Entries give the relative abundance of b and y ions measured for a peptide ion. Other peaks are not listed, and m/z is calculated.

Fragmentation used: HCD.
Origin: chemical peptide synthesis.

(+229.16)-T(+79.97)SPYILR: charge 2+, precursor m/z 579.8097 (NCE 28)
[175.119, 100.0] "y1"
[288.203, 21.0] "y2"
[411.184, 67.0] "b1"
[498.216, 15.0] "b2"
[661.403, 21.0] "y5"
[748.435, 23.0] "y6"
[758.332, 9.0] "b4"
[871.416, 9.0] "b5"
[984.500, 4.0] "b6"

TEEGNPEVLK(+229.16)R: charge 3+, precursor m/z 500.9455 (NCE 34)
[175.119, 3.0] "y1"
[231.098, 19.0] "b2"
[323.234, 1.0] "y3 2+"
[360.140, 1.0] "b3"
[372.768, 5.0] "y4 2+"
[437.290, 1.0] "y5 2+"
[485.816, 33.0] "y6 2+"
[542.837, 6.0] "y7 2+"
[571.348, 39.0] "y8 2+"
[635.869, 100.0] "y9 2+"
[700.391, 13.0] "y10 2+"

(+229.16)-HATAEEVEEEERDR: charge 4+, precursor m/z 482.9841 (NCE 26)
[175.119, 11.6] "y1"
[184.118, 4.7] "b1 2+"
[219.637, 11.6] "b2 2+"
[270.161, 48.8] "b3 2+"
[288.148, 11.6] "y4 2+"
[305.679, 18.6] "b4 2+"
[352.670, 7.0] "y5 2+"
[367.229, 27.9] "b1"
[370.200, 23.3] "b5 2+"
[417.191, 14.0] "y6 2+"
[434.722, 20.9] "b6 2+"
[438.266, 20.9] "b2"
[464.208, 2.3] "y11 3+"
[481.712, 39.5] "y7 2+"
[484.256, 4.7] "b7 2+"
[497.890, 4.7] "y12 3+"
[531.247, 51.2] "y8 2+"
[539.314, 16.3] "b3"
[548.777, 2.3] "b8 2+"
[595.768, 76.8] "y9 2+"
[610.351, 14.0] "b4"
[660.289, 88.4] "y10 2+"
[695.808, 100.0] "y11 2+"
[739.394, 7.0] "b5"
[746.332, 20.9] "y12 2+"
[868.436, 7.0] "b6"

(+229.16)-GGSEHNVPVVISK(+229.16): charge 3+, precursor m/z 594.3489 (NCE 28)
[349.177, 15.2] "b5 2+"
[376.276, 6.3] "y1"
[406.198, 100.0] "b6 2+"
[436.294, 27.9] "y6 2+"
[455.733, 84.8] "b7 2+"
[463.308, 20.3] "y2"
[485.829, 2.5] "y7 2+"
[504.259, 5.1] "b8 2+"
[553.793, 10.1] "b9 2+"
[560.288, 5.1] "b4"
[576.392, 25.3] "y3"
[603.327, 10.1] "b10 2+"
[659.869, 3.8] "b11 2+"
[675.460, 21.5] "y4"
[697.347, 3.8] "b5"
[703.385, 1.3] "b12 2+"
[774.529, 6.3] "y5"
[811.390, 7.6] "b6"
[871.581, 70.9] "y6"
[910.458, 24.0] "b7"
[970.650, 1.3] "y7"

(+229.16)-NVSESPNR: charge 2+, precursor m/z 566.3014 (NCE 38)
[175.119, 80.0] "y1"
[344.213, 57.0] "b1"
[443.282, 36.0] "b2"
[473.247, 100.0] "y4"
[530.314, 20.0] "b3"
[659.356, 86.0] "b4"
[689.321, 23.0] "y6"
[746.388, 71.0] "b5"
[788.390, 20.0] "y7"
[957.484, 29.0] "b7"

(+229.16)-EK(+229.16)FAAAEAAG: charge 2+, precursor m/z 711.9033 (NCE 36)
[147.076, 6.0] "y2"
[218.114, 3.0] "y3"
[359.213, 4.0] "b1"
[503.310, 40.0] "b5 2+"
[538.829, 44.0] "b6 2+"
[603.350, 100.0] "b7 2+"
[638.869, 48.0] "b8 2+"
[674.387, 12.0] "b9 2+"
[716.471, 2.0] "b2"
[863.539, 2.0] "b3"
[934.576, 3.0] "b4"
[1005.613, 3.0] "b5"
[1076.651, 2.0] "b6"
[1205.693, 2.0] "b7"

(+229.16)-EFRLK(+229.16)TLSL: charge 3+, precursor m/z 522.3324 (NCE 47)
[132.102, 37.0] "y1"
[219.134, 45.0] "y2"
[331.695, 26.0] "b3 2+"
[359.213, 100.0] "b1"
[506.281, 41.0] "b2"
[603.892, 27.0] "y8 2+"
[662.382, 7.0] "b3"
[775.466, 35.0] "b4"
[790.524, 11.0] "y5"
[903.608, 4.0] "y6"

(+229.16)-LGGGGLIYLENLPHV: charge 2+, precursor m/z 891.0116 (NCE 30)
[255.145, 25.0] "y2"
[343.254, 9.0] "b1"
[352.198, 100.0] "y3"
[465.282, 7.0] "y4"
[579.325, 5.0] "y5"
[684.424, 10.0] "b6"
[797.508, 31.0] "b7"
[832.472, 13.0] "b14 2+"
[960.572, 18.0] "b8"
[1073.656, 9.0] "b9"
[1202.698, 10.0] "b10"
[1316.741, 30.0] "b11"
[1429.825, 33.0] "b12"

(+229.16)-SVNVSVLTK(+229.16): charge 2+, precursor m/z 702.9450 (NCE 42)
[317.202, 100.0] "b1"
[376.276, 60.0] "y1"
[416.271, 43.0] "b2"
[477.323, 46.0] "y2"
[530.314, 78.0] "b3"
[590.407, 33.0] "y3"
[629.382, 29.0] "b4"
[689.476, 10.0] "y4"
[716.414, 44.0] "b5"
[776.508, 24.0] "y5"
[815.482, 19.0] "b6"
[875.576, 5.0] "y6"
[928.567, 11.0] "b7"
[989.619, 6.0] "y7"
[1029.614, 3.0] "b8"
[1088.688, 3.0] "y8"

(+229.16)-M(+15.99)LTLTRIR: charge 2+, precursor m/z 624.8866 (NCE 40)
[175.119, 100.0] "y1"
[288.203, 25.0] "y2"
[329.722, 10.0] "y5 2+"
[377.206, 18.0] "b1"
[436.787, 10.0] "y7 2+"
[444.304, 18.0] "y3"
[481.289, 8.0] "b6 2+"
[490.290, 14.0] "b2"
[545.352, 10.0] "y4"
[591.337, 8.0] "b3"
[658.436, 35.0] "y5"
[704.421, 6.0] "b4"
[759.484, 29.0] "y6"
[805.469, 3.0] "b5"
[872.568, 46.0] "y7"

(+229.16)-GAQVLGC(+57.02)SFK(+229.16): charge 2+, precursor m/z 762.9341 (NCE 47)
[287.192, 50.0] "b1"
[358.229, 72.0] "b2"
[376.276, 23.0] "y1"
[486.287, 100.0] "b3"
[523.344, 7.0] "y2"
[585.356, 23.0] "b4"
[610.376, 5.0] "y3"
[698.440, 5.0] "b5"
[755.461, 4.0] "b6"
[770.407, 2.0] "y4"
[827.428, 4.0] "y5"
[915.492, 1.0] "b7"
[940.512, 2.0] "y6"